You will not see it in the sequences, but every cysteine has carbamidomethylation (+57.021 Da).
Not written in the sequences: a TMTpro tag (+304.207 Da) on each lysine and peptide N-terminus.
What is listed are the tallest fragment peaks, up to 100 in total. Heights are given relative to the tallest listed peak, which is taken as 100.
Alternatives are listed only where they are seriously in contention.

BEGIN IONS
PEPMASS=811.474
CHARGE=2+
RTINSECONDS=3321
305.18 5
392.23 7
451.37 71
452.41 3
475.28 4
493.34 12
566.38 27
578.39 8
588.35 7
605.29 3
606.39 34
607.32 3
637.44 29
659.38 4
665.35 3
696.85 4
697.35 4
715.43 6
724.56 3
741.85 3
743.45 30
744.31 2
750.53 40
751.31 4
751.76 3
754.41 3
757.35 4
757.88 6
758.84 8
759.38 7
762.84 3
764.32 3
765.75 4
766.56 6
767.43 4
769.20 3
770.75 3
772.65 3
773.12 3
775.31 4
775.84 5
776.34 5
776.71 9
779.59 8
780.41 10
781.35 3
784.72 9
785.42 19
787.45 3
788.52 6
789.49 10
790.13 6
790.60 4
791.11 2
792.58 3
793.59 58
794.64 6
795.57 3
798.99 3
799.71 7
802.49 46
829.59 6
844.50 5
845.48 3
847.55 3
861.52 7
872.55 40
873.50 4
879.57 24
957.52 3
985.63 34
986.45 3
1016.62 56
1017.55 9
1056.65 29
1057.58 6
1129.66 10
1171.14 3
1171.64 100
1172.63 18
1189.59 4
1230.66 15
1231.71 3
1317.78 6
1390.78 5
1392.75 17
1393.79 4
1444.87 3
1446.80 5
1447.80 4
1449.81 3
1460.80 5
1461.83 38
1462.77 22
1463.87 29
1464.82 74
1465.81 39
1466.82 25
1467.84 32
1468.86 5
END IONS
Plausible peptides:
1. STIHELADK (confidence 0.99)
Chemical formula: C59[13C]14H122N14[15N]4O22
Calculated mass: 1620.9332 Da
Bond coverage: 8 of 8
Precursor neutral mass: 1620.933 Da
Order not shown by the fragments: none
Ions assigned: b8 = 1171.64; y1 = 451.37; y6 = 1016.62; precursor-H2O^2 = 802.49; y4 = 750.53; b5 = 872.55; b3 = 606.39; b6 = 985.63; b4 = 743.45; b7 = 1056.65; y3 = 637.44; y2 = 566.38; y5 = 879.57; b8 M+1 = 1172.63; y8 = 1230.66; b2 = 493.34; y7 = 1129.66; y6 M+1 = 1017.55; a3 = 578.39; b1 = 392.23; b3-H2O = 588.35; y5-H2O = 861.52; b7 M+1 = 1057.58; a5 = 844.50; b5 M+1 = 873.50; b2-H2O = 475.28; b3 M+1 = 607.32; y8 M+1 = 1231.71; b6 M+1 = 986.45; y1 M+1 = 452.41; b4 M+1 = 744.31

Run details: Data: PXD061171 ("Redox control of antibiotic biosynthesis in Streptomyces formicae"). The sample under study is from Streptomyces formicae. Experimental condition: material: whole-cell biomass; medium: SFM agar; time: 5 days growth. Enzyme used for proteolysis: trypsin. Fragment spectra were generated by CID and measured on Orbitrap Eclipse. MS2 resolution: low (0.5 m/z tolerance).